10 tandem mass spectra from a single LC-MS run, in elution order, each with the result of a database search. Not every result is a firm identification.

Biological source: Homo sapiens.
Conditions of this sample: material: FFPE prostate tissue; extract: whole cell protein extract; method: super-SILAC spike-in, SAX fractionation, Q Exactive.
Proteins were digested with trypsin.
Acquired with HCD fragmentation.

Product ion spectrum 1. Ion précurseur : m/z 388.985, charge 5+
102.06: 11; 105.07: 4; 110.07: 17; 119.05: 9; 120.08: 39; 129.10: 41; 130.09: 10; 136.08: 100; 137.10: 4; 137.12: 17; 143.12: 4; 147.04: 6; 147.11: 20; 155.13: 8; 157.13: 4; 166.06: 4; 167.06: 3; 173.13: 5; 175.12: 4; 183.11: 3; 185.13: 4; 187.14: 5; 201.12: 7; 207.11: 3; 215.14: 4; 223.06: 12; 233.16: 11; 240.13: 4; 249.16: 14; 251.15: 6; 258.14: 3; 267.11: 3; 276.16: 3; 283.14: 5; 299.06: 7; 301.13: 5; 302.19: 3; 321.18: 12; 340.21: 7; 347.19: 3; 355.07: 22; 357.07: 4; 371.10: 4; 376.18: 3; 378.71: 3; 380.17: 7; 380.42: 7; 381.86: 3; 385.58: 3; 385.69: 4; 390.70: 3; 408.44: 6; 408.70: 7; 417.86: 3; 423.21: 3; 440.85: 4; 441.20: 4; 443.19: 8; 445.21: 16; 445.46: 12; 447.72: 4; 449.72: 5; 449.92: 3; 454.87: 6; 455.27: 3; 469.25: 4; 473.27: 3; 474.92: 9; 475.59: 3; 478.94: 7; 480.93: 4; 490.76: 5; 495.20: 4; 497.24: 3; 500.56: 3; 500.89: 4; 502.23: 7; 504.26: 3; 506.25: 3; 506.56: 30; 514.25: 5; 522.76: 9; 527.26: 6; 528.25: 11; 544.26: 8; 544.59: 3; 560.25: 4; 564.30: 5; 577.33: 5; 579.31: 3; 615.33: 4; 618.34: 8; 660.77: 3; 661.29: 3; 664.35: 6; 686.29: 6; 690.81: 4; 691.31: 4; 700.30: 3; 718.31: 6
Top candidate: YFLHQ(deam)SHEEREHAEK (confidence 0.98)
Assigned peaks: [(136.08, "immonium Y"), (129.10, "y_1-H2O"), (120.08, "immonium F"), (506.56, "y_12+++"), (147.11, "y_1"), (110.07, "immonium H"), (102.06, "immonium E"), (130.09, "y_1-NH3"), (544.26, "y_13+++"), (527.26, "int. FLHQ(deam)"), (449.72, "y_7++"), (514.25, "y_8++"), (283.14, "a_2"), (691.31, "y_11++ iso1"), (690.81, "y_11++"), (276.16, "y_2"), (423.21, "int. REH"), (385.58, "p-NH3^5"), (258.14, "y_2-H2O"), (417.86, "y_10+++")]

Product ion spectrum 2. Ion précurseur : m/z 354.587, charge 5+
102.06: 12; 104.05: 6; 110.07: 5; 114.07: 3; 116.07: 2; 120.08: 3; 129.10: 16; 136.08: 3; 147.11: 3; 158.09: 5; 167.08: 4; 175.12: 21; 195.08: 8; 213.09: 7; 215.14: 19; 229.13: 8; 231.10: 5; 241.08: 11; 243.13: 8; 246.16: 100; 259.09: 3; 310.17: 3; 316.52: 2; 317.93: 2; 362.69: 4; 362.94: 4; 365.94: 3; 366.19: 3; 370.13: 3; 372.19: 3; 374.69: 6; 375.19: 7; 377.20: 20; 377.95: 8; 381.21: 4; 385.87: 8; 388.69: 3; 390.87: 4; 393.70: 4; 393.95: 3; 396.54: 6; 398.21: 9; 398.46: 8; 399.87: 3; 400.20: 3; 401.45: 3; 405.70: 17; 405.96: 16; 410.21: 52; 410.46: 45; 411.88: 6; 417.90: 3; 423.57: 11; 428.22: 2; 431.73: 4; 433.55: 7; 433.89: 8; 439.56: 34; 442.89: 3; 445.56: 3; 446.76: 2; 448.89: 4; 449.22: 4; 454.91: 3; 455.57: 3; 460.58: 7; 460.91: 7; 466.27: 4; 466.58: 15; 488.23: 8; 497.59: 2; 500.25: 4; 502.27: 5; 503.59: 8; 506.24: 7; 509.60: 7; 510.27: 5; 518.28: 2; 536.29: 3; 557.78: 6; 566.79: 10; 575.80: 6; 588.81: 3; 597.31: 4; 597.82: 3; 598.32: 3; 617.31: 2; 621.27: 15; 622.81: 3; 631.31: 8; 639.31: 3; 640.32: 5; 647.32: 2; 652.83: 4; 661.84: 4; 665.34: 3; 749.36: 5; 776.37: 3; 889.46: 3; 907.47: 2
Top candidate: LEEEIRHLKDEMAR (confidence 0.99)
Assigned peaks: [(246.16, "y_2"), (175.12, "y_1"), (377.20, "y_3"), (215.14, "a_2"), (621.27, "y_5"), (466.58, "y_11+++"), (102.06, "immonium E"), (423.57, "y_10+++"), (243.13, "b_2"), (488.23, "y_4-H2O"), (385.87, "y_9+++"), (229.13, "y_2-NH3"), (509.60, "y_12+++"), (375.19, "y_6++"), (506.24, "y_4"), (104.05, "immonium M"), (158.09, "y_1-NH3"), (110.07, "immonium H"), (749.36, "y_6"), (431.73, "y_7++"), (500.25, "y_8++"), (536.29, "int. EIRH"), (889.46, "b_7-H2O")]

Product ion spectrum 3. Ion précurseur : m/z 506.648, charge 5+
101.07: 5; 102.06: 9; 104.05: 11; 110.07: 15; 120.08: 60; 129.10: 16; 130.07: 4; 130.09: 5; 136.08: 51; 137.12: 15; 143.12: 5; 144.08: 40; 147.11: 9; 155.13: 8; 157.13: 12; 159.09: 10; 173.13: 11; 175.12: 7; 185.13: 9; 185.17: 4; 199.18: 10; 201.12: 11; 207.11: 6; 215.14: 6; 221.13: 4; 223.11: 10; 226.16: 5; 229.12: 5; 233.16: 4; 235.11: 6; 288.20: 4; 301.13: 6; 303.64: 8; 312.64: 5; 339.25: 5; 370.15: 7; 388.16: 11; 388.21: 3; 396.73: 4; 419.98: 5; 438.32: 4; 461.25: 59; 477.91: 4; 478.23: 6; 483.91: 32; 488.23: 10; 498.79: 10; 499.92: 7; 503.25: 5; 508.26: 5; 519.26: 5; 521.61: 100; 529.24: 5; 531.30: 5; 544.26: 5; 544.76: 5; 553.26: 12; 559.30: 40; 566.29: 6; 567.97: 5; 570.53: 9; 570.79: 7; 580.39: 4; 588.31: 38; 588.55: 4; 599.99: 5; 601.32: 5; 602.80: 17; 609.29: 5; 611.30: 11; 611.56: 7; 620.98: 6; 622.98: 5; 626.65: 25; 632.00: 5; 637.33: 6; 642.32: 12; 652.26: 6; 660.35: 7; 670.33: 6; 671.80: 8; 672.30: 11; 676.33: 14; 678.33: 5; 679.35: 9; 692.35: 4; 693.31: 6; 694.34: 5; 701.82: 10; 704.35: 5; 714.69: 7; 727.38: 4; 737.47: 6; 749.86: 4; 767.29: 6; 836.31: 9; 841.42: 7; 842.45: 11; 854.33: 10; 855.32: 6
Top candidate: SYHYTDSLLQREN(deam)ERNLFSR (confidence 0.70) / SYHYTDSLLQRENERN(deam)LFSR (confidence 0.15) / SYHYTDSLLQ(deam)RENERNLFSR (confidence 0.05)
Assigned peaks (top candidate): [(521.61, "y_12+++"), (120.08, "immonium F"), (461.25, "y_7++"), (136.08, "immonium Y"), (559.30, "y_13+++"), (588.31, "y_14+++"), (483.91, "y_11+++"), (626.65, "y_15+++"), (110.07, "immonium H"), (388.16, "b_3"), (201.12, "int. SL"), (173.13, "int. SL-CO"), (223.11, "a_2"), (854.33, "b_7"), (836.31, "b_7-H2O"), (102.06, "immonium E"), (714.69, "y_17+++"), (175.12, "y_1"), (370.15, "b_3-H2O"), (207.11, "int. FS-CO"), (235.11, "int. FS"), (301.13, "int. YH"), (767.29, "b_6"), (529.24, "int. QREN(deam)"), (503.25, "p-NH3^5"), (101.07, "immonium Q"), (396.73, "y_6++"), (388.21, "y_6-NH3++")]

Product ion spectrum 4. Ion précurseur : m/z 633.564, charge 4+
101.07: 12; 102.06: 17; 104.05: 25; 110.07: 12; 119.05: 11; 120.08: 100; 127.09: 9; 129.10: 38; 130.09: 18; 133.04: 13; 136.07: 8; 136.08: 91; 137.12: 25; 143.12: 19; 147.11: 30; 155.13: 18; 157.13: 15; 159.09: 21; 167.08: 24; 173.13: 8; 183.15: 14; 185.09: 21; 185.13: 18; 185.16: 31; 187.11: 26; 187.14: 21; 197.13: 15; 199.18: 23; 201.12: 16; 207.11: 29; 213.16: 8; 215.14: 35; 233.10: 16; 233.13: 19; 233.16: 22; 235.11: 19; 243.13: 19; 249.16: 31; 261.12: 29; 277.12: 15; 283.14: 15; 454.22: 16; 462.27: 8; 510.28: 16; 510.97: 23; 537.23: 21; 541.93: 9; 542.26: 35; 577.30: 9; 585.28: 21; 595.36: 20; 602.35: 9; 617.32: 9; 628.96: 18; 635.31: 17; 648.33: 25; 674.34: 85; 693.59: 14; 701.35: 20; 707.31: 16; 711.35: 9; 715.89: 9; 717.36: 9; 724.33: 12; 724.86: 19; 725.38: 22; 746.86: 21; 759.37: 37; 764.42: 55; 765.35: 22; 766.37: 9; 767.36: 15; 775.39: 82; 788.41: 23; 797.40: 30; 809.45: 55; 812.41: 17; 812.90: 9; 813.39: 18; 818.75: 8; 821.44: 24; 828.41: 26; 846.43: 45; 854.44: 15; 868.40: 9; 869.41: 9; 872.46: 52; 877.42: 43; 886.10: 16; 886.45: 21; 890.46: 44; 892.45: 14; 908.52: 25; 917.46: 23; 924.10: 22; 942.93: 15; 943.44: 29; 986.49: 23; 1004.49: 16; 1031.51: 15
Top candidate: ELADKYGIPYFETSAATGQNVEK (confidence 0.90)
Assigned peaks: [(120.08, "immonium F"), (136.08, "immonium Y"), (674.34, "y_6"), (775.39, "y_7"), (872.46, "b_8-H2O"), (846.43, "y_8"), (890.46, "b_8"), (129.10, "y_1-H2O"), (759.37, "b_7-H2O"), (215.14, "a_2"), (147.11, "y_1"), (828.41, "y_8-H2O"), (986.49, "y_10-H2O"), (917.46, "y_9"), (537.23, "int. PYFE"), (243.13, "b_2"), (130.09, "y_1-NH3"), (102.06, "a_1"), (1004.49, "y_10"), (101.07, "immonium Q"), (869.41, "y_16-NH3++"), (617.32, "y_5"), (462.27, "int. KYGI")]

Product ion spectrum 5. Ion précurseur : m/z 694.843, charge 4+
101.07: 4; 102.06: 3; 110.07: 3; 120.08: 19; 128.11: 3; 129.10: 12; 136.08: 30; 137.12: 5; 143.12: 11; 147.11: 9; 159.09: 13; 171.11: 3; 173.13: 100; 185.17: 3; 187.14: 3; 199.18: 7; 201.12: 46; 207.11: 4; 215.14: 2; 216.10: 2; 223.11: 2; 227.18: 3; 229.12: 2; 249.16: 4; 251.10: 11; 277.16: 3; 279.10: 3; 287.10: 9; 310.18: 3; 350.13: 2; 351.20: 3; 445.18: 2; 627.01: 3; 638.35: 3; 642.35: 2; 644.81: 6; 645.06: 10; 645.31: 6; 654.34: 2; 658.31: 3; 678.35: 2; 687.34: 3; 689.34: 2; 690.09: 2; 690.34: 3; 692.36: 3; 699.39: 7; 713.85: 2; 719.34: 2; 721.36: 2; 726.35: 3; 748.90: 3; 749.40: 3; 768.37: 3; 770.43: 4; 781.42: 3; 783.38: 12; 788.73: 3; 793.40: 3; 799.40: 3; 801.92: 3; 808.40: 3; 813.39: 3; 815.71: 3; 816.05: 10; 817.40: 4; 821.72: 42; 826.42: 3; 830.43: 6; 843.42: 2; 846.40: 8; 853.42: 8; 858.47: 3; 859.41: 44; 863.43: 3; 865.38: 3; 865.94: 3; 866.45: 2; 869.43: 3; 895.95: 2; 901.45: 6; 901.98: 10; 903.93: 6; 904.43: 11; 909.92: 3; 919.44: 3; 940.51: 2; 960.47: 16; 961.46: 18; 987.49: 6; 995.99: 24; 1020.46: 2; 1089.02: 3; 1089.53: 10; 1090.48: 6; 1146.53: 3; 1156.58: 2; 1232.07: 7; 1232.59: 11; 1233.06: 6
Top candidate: SIIN(deam)GNWAIDRPGKYEGGGTMFTYK (confidence 0.75) / SIINGN(deam)WAIDRPGKYEGGGTMFTYK (confidence 0.25)
Assigned peaks (top candidate): [(173.13, "a_2"), (201.12, "b_2"), (859.41, "y_23+++"), (821.72, "y_22+++"), (136.08, "immonium Y"), (995.99, "y_18++"), (120.08, "immonium F"), (961.46, "y_9"), (960.47, "y_17++"), (159.09, "immonium W"), (129.10, "y_1-H2O"), (783.38, "y_21+++"), (904.43, "y_8"), (645.06, "y_23++++ iso1"), (287.10, "int. N(deam)GN"), (147.11, "y_1"), (199.18, "int. II-CO"), (1232.07, "y_22++"), (1090.48, "y_10"), (645.31, "y_23++++ iso2"), (903.93, "y_16++"), (987.49, "y_18-NH3++"), (644.81, "y_23++++"), (310.18, "y_2"), (768.37, "y_14++"), (690.34, "p-H2O++++"), (102.06, "immonium E"), (1089.02, "y_19++"), (227.18, "int. II"), (726.35, "y_19+++"), (689.34, "y_5"), (350.13, "int. YEG"), (229.12, "int. IN(deam)"), (216.10, "int. GGT")]

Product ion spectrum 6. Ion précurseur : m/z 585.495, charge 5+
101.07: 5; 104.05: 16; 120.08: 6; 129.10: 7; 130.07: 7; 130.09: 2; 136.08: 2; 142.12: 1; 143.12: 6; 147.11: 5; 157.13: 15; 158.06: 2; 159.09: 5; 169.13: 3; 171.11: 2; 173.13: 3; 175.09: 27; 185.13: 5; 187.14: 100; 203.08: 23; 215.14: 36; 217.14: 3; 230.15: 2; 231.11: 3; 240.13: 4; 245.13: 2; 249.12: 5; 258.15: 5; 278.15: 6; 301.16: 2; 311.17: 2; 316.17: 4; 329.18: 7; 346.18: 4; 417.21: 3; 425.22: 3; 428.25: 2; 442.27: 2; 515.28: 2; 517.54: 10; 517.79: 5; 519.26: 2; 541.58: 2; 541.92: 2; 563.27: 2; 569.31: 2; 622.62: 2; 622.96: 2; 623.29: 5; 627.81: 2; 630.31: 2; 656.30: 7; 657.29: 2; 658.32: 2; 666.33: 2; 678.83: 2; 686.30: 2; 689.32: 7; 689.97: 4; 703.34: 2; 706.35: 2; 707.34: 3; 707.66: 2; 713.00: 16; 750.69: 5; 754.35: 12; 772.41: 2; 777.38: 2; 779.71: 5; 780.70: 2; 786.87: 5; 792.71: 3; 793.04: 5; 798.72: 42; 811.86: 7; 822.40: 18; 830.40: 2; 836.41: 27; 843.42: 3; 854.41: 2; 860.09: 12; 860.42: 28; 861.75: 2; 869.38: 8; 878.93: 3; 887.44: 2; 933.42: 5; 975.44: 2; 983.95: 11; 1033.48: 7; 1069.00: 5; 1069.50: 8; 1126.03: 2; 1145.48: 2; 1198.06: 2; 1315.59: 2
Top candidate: TLMALGSLAVTKN(deam)DGHYRGDPNWFMK (confidence 0.99)
Assigned peaks: [(187.14, "a_2"), (798.72, "y_21+++"), (215.14, "b_2"), (860.42, "y_23+++ iso1"), (836.41, "y_22+++"), (175.09, "int. MA-CO"), (203.08, "int. MA"), (822.40, "y_6"), (713.00, "y_18+++"), (104.05, "immonium M"), (157.13, "int. AL-CO"), (754.35, "y_12++"), (860.09, "y_23+++"), (983.95, "y_16++"), (869.38, "y_14++"), (1069.50, "y_18++ iso1"), (811.86, "y_13++"), (329.18, "int. ALGS"), (689.32, "y_17+++"), (656.30, "y_16+++"), (129.10, "y_1-H2O"), (1033.48, "y_17++"), (143.12, "int. LG-CO"), (278.15, "y_2"), (120.08, "immonium F"), (933.42, "y_15++"), (147.11, "y_1"), (779.71, "y_20+++"), (258.15, "int. LGS"), (185.13, "int. AL"), (159.09, "immonium W"), (750.69, "y_19+++"), (1069.00, "y_18++"), (240.13, "int. LGS-H2O"), (346.18, "b_3"), (316.17, "int. LMA"), (217.14, "int. LM-CO"), (417.21, "b_4"), (425.22, "y_3"), (878.93, "b_17-NH3++"), (171.11, "int. LG"), (541.92, "y_13+++ iso1"), (130.09, "y_1-NH3"), (245.13, "int. LM"), (230.15, "int. TK"), (887.44, "b_17++"), (569.31, "b_6-H2O"), (136.08, "immonium Y"), (622.62, "y_15+++"), (541.58, "y_13+++"), (975.44, "y_16-NH3++")]

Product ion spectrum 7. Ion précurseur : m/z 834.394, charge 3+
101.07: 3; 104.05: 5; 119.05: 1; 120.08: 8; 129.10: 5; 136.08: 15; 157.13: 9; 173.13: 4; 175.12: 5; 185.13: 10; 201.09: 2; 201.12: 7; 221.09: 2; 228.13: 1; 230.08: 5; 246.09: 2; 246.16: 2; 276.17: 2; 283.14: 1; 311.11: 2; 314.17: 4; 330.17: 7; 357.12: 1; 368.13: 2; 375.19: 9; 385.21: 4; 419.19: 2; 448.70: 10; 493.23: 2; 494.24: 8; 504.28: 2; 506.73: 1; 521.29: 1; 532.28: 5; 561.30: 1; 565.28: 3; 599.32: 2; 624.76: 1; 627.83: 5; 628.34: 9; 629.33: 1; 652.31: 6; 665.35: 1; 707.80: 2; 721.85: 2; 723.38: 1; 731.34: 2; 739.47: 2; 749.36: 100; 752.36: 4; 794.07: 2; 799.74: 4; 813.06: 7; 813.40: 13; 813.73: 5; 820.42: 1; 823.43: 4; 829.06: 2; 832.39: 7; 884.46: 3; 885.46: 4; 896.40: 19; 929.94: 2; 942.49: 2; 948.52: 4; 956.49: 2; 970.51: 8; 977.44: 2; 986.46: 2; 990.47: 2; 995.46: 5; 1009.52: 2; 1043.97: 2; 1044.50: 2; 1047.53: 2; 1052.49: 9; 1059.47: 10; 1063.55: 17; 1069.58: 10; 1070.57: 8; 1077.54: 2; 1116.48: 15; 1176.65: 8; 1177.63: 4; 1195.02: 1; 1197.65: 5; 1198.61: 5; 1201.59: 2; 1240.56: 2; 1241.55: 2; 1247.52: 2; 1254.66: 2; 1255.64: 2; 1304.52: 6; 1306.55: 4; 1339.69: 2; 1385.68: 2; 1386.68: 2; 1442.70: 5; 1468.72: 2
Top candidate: LAEAFKYFVQGMGYM(ox)PSASMTR (confidence 0.99)
Assigned peaks: [(749.36, "y_7"), (896.40, "y_8"), (136.08, "immonium Y"), (1116.48, "y_10"), (813.40, "p-CH4SO+++ iso1"), (185.13, "b_2"), (448.70, "y_8++"), (1059.47, "y_9"), (1069.58, "b_9"), (1052.49, "y_10-CH4SO"), (375.19, "y_7++"), (157.13, "a_2"), (970.51, "b_8"), (120.08, "immonium F"), (494.24, "y_4"), (813.06, "p-CH4SO+++"), (652.31, "y_6"), (1304.52, "y_12"), (1197.65, "b_10"), (104.05, "immonium M"), (627.83, "b_11++"), (532.28, "b_5"), (1442.70, "b_13"), (175.12, "y_1"), (995.46, "b_18-H2O++"), (823.43, "b_7"), (314.17, "b_3"), (385.21, "b_4"), (565.28, "y_5"), (101.07, "immonium Q"), (504.28, "a_5"), (1254.66, "b_11"), (311.11, "int. YM(ox)"), (276.17, "y_2"), (721.85, "b_13++"), (221.09, "int. GY"), (1386.68, "b_12 iso1"), (731.34, "y_7-H2O"), (368.13, "int. GYM(ox)"), (599.32, "b_10++"), (246.09, "int. GMG"), (419.19, "int. AEAF"), (707.80, "y_13-H2O++"), (1247.52, "y_11"), (201.09, "int. AE"), (1385.68, "b_12"), (228.13, "int. VQ"), (283.14, "y_5++")]

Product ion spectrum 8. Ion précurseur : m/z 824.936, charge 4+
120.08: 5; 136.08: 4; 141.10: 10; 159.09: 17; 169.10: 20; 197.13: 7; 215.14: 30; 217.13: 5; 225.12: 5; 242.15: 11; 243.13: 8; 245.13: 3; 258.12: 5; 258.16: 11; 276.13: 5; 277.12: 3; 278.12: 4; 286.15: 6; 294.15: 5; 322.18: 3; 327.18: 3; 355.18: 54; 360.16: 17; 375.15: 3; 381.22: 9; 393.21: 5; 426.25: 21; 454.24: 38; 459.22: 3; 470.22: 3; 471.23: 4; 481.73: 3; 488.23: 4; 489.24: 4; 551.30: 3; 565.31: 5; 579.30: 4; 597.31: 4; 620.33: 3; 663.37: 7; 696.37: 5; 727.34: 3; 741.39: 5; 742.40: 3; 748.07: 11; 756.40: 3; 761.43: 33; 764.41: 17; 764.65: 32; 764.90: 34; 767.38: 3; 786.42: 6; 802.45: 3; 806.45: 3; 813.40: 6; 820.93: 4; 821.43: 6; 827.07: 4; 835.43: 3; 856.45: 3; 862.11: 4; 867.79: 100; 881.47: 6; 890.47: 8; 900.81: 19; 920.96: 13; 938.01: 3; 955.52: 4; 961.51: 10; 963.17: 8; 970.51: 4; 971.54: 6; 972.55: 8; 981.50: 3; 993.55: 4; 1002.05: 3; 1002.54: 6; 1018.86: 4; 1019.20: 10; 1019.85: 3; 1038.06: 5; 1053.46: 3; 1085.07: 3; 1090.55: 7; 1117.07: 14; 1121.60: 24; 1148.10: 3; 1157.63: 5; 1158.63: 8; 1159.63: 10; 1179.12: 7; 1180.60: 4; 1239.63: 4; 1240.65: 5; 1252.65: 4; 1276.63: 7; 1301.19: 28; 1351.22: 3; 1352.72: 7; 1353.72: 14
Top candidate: EIPAWVPFDPAAQITKQKWEAEPVYVQR (confidence 0.99)
Assigned peaks: [(867.79, "y_22+++"), (355.18, "int. PAW"), (454.24, "int. PAWV"), (761.43, "y_6"), (215.14, "a_2"), (1301.19, "y_22++"), (1121.60, "y_19++"), (169.10, "int. PA"), (900.81, "y_23+++"), (360.16, "int. PFD"), (159.09, "immonium W"), (748.07, "y_19+++"), (242.15, "int. QI"), (1019.20, "y_26+++ iso1"), (961.51, "y_8"), (141.10, "int. PA-CO"), (381.22, "y_6++"), (890.47, "y_7"), (243.13, "b_2"), (1179.12, "y_20++"), (1090.55, "y_9"), (1276.63, "y_10"), (197.13, "int. VP"), (881.47, "y_14++"), (1002.54, "b_18-NH3++"), (286.15, "y_2-NH3"), (786.42, "y_20+++"), (393.21, "b_4-H2O"), (225.12, "b_2-H2O"), (217.13, "int. PF-CO"), (120.08, "immonium F"), (696.37, "b_6"), (258.12, "int. AW"), (565.31, "y_4"), (1018.86, "y_26+++"), (579.30, "b_5-H2O"), (489.24, "int. EPVY"), (136.08, "immonium Y"), (597.31, "b_5"), (1252.65, "y_21++"), (1002.05, "y_16++"), (245.13, "int. PF"), (551.30, "int. PAWVP"), (322.18, "b_3-H2O"), (459.22, "int. VPFD"), (938.01, "y_15++"), (835.43, "y_21+++")]

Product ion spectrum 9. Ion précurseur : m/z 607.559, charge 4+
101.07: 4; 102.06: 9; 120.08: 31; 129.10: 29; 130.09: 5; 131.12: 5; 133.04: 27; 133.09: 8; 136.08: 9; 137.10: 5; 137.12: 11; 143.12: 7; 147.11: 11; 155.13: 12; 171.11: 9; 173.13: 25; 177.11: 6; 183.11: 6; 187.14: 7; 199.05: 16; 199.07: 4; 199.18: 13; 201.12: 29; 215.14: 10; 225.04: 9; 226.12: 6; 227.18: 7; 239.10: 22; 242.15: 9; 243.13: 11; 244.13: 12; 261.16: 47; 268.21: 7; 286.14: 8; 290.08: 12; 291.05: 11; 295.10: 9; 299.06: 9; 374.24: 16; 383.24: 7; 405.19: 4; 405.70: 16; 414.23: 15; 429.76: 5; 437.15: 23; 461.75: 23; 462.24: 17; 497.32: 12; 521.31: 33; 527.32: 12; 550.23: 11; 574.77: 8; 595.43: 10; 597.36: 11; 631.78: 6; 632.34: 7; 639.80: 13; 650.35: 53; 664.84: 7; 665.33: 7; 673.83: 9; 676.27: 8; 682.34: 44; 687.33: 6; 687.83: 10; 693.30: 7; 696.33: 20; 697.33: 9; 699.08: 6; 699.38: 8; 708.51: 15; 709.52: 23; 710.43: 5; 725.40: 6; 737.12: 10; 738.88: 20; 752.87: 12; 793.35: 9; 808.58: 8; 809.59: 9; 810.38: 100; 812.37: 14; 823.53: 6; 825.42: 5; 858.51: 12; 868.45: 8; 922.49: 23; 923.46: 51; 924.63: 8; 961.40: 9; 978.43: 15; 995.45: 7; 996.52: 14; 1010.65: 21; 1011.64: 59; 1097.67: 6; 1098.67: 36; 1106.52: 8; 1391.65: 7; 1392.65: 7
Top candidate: IGNNFM(ox)DGLKDGIILC(cam)EFINK (confidence 0.99)
Assigned peaks: [(810.38, "y_6"), (650.35, "y_5"), (923.46, "y_7"), (261.16, "y_2"), (521.31, "y_4"), (120.08, "immonium F"), (129.10, "y_1-H2O"), (133.04, "immonium C(cam)"), (437.15, "int. C(cam)EF"), (696.33, "b_13++"), (462.24, "y_7++"), (405.70, "y_6++"), (374.24, "y_3"), (414.23, "int. DGLK"), (978.43, "b_9"), (639.80, "b_12++"), (244.13, "y_2-NH3"), (752.87, "b_14++"), (550.23, "int. LC(cam)EF"), (147.11, "y_1"), (687.83, "b_13-NH3++"), (171.11, "b_2"), (102.06, "immonium E"), (961.40, "b_9-NH3"), (793.35, "y_6-NH3"), (286.14, "int. DGL"), (676.27, "b_6-NH3"), (1106.52, "b_10"), (632.34, "y_5-H2O"), (1392.65, "b_13 iso1"), (1391.65, "b_13"), (693.30, "b_6"), (143.12, "a_2"), (687.33, "b_13-H2O++"), (725.40, "y_12++"), (130.09, "y_1-NH3")]

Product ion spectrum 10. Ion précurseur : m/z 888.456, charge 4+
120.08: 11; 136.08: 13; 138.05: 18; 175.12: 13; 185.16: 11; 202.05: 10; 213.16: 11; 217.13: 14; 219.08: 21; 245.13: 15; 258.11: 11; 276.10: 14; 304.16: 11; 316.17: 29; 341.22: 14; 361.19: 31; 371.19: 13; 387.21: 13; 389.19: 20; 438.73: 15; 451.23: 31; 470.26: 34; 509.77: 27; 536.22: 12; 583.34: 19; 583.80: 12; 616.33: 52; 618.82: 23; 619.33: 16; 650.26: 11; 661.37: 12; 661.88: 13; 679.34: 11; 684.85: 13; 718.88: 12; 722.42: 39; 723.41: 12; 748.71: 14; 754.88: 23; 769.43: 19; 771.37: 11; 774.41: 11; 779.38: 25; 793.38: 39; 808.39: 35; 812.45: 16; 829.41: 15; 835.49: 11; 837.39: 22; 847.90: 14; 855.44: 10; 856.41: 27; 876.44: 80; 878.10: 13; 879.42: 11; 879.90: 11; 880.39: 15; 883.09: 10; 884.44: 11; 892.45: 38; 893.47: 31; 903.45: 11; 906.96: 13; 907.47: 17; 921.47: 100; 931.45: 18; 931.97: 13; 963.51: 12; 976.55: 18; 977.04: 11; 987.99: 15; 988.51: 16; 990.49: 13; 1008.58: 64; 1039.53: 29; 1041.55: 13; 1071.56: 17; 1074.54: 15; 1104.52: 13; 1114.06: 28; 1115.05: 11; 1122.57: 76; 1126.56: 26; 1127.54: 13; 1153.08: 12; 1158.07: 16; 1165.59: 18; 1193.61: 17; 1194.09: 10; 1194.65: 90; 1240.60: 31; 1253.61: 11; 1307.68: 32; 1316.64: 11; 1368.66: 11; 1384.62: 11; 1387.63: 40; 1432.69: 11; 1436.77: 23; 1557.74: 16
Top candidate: LPVDYYGIPFAAPTALASRDGSLANNPYPGDVTK (confidence 0.90)
Assigned peaks: [(921.47, "b_8"), (876.44, "y_8"), (1122.57, "y_22++"), (616.33, "y_6"), (808.39, "b_7"), (1307.68, "b_12"), (316.17, "int. PFA"), (1114.06, "y_22-NH3++"), (779.38, "y_7"), (931.45, "y_18++"), (1165.59, "b_10"), (1193.61, "y_24++"), (988.51, "y_29+++"), (1158.07, "y_23++"), (987.99, "y_19++"), (438.73, "y_8++"), (748.71, "y_22+++"), (1104.52, "y_10"), (136.08, "immonium Y"), (990.49, "y_9"), (903.45, "b_8-H2O"), (679.34, "y_13-H2O++"), (1432.69, "y_14"), (120.08, "immonium F")]